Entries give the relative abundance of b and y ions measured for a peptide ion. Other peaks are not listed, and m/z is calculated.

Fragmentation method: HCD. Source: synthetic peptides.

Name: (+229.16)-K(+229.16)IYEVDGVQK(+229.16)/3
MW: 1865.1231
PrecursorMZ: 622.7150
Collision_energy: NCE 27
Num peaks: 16
252.671 3 y(2)++
294.218 5 b(1)++
350.760 12 b(2)++
376.276 20 y(1)
432.291 12 b(3)++
496.813 31 b(4)++
504.334 35 y(2)
546.347 24 b(5)++
603.860 100 b(6)++
632.371 25 b(7)++
660.424 57 y(4)
681.905 31 b(8)++
745.935 7 b(9)++
775.451 20 y(5)
874.520 8 y(6)
1166.625 4 y(8)

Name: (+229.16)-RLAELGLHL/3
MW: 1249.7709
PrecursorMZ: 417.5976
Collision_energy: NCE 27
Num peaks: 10
132.102 3 y(1)
269.161 9 y(2)
350.221 3 b(4)++
435.274 26 b(6)++
439.266 2 y(4)
491.816 100 b(7)++
552.350 1 y(5)
560.345 13 b(8)++
869.541 8 b(6)
982.625 3 b(7)

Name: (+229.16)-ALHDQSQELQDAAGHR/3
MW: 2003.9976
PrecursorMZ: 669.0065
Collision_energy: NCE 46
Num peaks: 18
175.119 51 y(1)
276.179 38 b(3)++
301.207 56 b(1)
312.178 5 y(2)
333.692 50 b(4)++
369.199 5 y(3)
397.722 24 b(5)++
414.291 100 b(2)
440.236 8 y(4)
441.238 13 b(6)++
511.274 37 y(5)
551.350 19 b(3)
626.300 14 y(6)
666.377 41 b(4)
754.359 11 y(7)
794.436 4 b(5)
867.443 10 y(8)
996.486 6 y(9)

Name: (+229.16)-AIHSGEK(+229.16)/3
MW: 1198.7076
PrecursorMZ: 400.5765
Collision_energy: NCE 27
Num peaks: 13
276.179 83 b(3)++
301.207 11 b(1)
319.695 35 b(4)++
325.190 12 y(4)++
348.206 13 b(5)++
376.276 36 y(1)
393.719 8 y(5)++
412.727 12 b(6)++
414.291 100 b(2)
505.318 27 y(2)
551.350 24 b(3)
562.340 67 y(3)
649.372 78 y(4)

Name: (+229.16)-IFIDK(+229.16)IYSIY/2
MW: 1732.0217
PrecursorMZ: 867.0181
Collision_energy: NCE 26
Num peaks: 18
295.165 2 y(2)
343.254 23 b(1)
382.197 1 y(3)
490.323 9 b(2)
538.349 10 b(5)++
545.261 1 y(4)
594.891 27 b(6)++
603.407 9 b(3)
676.423 45 b(7)++
718.434 34 b(4)
719.939 63 b(8)++
776.481 100 b(9)++
1015.603 27 y(6)
1075.692 2 b(5)
1130.630 8 y(7)
1188.776 3 b(6)
1243.714 5 y(8)
1390.782 19 y(9)

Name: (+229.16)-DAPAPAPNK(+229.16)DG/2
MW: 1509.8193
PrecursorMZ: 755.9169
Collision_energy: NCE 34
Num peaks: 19
345.197 100 b(1)
380.214 5 y(5)++
416.234 83 b(2)
464.258 6 y(7)++
513.287 18 b(3)
548.324 9 y(3)
583.822 4 y(10)++
584.324 54 b(4)
660.887 12 b(9)++
662.367 4 y(4)
718.401 30 b(10)++
752.414 26 b(6)
759.420 78 y(5)
830.457 12 y(6)
927.510 64 y(7)
963.510 4 b(8)
998.547 12 y(8)
1095.600 37 y(9)
1166.637 22 y(10)

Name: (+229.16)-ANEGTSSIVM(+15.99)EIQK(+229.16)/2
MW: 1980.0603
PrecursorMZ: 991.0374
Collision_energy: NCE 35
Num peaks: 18
301.207 45 b(1)
376.276 100 y(1)
415.250 33 b(2)
504.334 66 y(2)
601.314 17 b(4)
617.418 57 y(3)
702.362 31 b(5)
746.461 33 y(4)
789.394 22 b(6)
876.426 50 b(7)
989.510 52 b(8)
992.565 12 y(6)
1088.578 53 b(9)
1235.614 10 b(10)
1279.713 10 y(9)
1364.656 14 b(11)
1437.782 10 y(11)
1477.741 9 b(12)

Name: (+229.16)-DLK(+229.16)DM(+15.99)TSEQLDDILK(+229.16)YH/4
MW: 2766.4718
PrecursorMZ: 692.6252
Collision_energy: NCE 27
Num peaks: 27
156.077 100 y(1)
319.140 68 y(2)
338.703 23 y(3)++
345.197 9 b(1)
395.245 45 y(4)++
408.273 5 b(3)++
451.787 82 y(5)++
465.787 50 b(4)++
509.300 41 y(6)++
539.304 9 b(5)++
566.814 9 y(7)++
589.828 23 b(6)++
633.344 18 b(7)++
676.398 86 y(3)
697.866 41 b(8)++
761.895 59 b(9)++
789.482 36 y(4)
808.435 9 y(16)+++
817.120 77 b(15)+++
818.437 14 b(10)++
871.475 91 b(16)+++
875.950 32 b(11)++
919.464 9 y(13)++
933.464 86 b(12)++
990.006 18 b(13)++
1017.593 5 y(6)
1132.620 5 y(7)

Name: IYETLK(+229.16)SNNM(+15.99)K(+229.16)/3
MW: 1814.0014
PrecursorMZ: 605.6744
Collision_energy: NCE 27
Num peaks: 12
277.155 55 b(2)
376.276 24 y(1)
406.197 23 b(3)
489.297 24 b(6)++
523.311 24 y(2)
598.347 78 y(6)++
637.354 52 y(3)
654.889 51 y(7)++
705.413 67 y(8)++
769.934 100 y(9)++
838.429 67 y(5)
851.466 41 y(10)++

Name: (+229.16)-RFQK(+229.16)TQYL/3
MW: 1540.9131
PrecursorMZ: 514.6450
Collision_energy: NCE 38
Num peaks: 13
132.102 60 y(1)
193.639 40 b(1)++
267.173 11 b(2)++
295.165 91 y(2)
386.271 15 b(1)
509.832 21 b(4)++
533.340 51 b(2)
560.356 57 b(5)++
624.385 100 b(6)++
661.398 21 b(3)
705.917 13 b(7)++
881.529 9 y(5)
1156.656 9 y(7)